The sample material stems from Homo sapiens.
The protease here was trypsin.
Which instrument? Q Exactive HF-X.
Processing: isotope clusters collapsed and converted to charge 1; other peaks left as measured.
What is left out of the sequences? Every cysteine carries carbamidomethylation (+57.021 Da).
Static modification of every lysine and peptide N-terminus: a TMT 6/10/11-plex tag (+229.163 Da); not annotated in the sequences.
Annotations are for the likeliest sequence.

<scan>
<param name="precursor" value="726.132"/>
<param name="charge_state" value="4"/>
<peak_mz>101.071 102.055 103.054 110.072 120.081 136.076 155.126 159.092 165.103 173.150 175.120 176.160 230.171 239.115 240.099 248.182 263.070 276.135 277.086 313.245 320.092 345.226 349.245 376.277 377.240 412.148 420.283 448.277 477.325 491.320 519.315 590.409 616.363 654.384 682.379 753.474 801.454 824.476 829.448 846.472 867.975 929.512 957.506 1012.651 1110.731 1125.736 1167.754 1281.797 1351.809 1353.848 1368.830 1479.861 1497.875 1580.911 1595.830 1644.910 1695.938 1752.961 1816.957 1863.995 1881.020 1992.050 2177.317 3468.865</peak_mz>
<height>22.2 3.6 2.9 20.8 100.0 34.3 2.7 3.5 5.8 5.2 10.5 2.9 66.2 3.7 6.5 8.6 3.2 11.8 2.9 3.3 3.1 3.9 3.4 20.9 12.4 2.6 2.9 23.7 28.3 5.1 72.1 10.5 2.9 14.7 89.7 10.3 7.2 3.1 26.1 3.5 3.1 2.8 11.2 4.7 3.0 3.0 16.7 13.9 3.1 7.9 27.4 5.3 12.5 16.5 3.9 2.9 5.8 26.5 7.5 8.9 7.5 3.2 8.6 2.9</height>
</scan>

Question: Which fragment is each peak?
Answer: y(1) at 376.28, y(2) at 477.33, y(3) at 590.41, y(4) at 753.47, y(5) at 1110.73, y(6) at 1167.75, y(7) at 1281.80, y(8) at 1368.83, y(9) at 1497.88, y(10) at 1644.91, y(12) at 1816.96, b(1) at 377.24, b(2) at 448.28, b(3) at 519.32, b(4) at 682.38, b(5) at 829.45, b(6) at 957.51, y(8)-NH3 at 1351.81, y(9)-H2O at 1479.86, y(10)-CH4SO at 1580.91, y(11)-CH4SO at 1695.94, y(12)-CH4SO at 1752.96, y(13)-CH4SO at 1881.02, a(1) at 349.25, a(2) at 420.28, a(3) at 491.32, a(4) at 654.38, a(5) at 801.45, a(6) at 929.51, int DM(+15.99) at 263.07, int FQ at 276.14, int M(+15.99)E at 277.09, int GDM(+15.99) at 320.09, int SNGK at 616.36, imm Q at 101.07, imm E at 102.06, imm F at 120.08, imm Y at 136.08, cleaved tag at 230.17

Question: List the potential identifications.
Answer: FAAYFQQGDM(+15.99)ESNGKYITK
Est. probability: 99%

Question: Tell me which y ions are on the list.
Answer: y1, y2, y3, y4, y5, y6, y7, y8, y9, y10 and y12.

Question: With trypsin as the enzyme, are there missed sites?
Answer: It contains 1, located after K15.